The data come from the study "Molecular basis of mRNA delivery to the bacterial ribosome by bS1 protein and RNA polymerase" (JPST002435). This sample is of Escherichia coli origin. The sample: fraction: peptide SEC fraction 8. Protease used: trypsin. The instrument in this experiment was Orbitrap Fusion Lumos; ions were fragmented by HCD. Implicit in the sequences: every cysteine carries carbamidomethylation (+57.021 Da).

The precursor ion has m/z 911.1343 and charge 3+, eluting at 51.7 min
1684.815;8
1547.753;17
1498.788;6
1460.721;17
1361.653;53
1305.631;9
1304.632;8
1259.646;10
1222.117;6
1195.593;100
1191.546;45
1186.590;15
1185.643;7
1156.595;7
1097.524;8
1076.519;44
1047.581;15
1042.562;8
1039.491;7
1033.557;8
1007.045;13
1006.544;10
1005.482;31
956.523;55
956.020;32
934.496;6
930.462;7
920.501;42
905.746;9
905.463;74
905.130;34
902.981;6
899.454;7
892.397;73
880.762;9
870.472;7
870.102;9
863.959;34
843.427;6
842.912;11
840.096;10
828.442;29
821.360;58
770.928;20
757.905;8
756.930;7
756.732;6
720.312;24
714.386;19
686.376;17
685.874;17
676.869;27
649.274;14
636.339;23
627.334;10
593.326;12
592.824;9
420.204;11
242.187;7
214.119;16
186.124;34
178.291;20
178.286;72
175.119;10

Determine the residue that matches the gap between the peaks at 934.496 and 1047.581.
Gap of 113.085 observed, consistent with residue mass 113.084 for leucine or isoleucine (L/I).

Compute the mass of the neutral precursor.
Applying (m/z − 1.00728) × 3 yields 2730.381 Da.

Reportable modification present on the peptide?
No, nothing to report.

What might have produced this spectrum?
NVKPVHQMLHSVGLDALATANDMNR, 99%

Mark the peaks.
y1 at 175.12, a2 at 186.12, b2 at 214.12, y3 at 420.20, b10++ at 592.82, b10++ isotope at 593.33, b11-H2O++ at 627.33, b11++ at 636.34, y5 at 649.27, b12-H2O++ at 676.87, b12++ at 685.87, b12++ isotope at 686.38, b13++ at 714.39, y6 at 720.31, b14++ at 770.93, y7 at 821.36, b15++ at 828.44, y23+++ at 840.10, y16++ at 842.91, b16++ at 863.96, y8 at 892.40, y17++ at 899.45, precursor-H2O+++ at 905.13, precursor-NH3+++ at 905.46, b17++ at 920.50, b8 at 934.50, b18++ at 956.02, b18++ isotope at 956.52, y9 at 1005.48, b19++ at 1006.54, b19++ isotope at 1007.05, b20-NH3++ at 1033.56, b9 at 1047.58, y10 at 1076.52, y20++ at 1097.52, b22++ at 1156.60, y22-H2O++ at 1186.59, y11 at 1191.55, y22++ at 1195.59, b23++ at 1222.12, y23++ at 1259.65, y12 at 1304.63, y12 isotope at 1305.63, y13 at 1361.65, y14 at 1460.72, y15 at 1547.75, y16 at 1684.82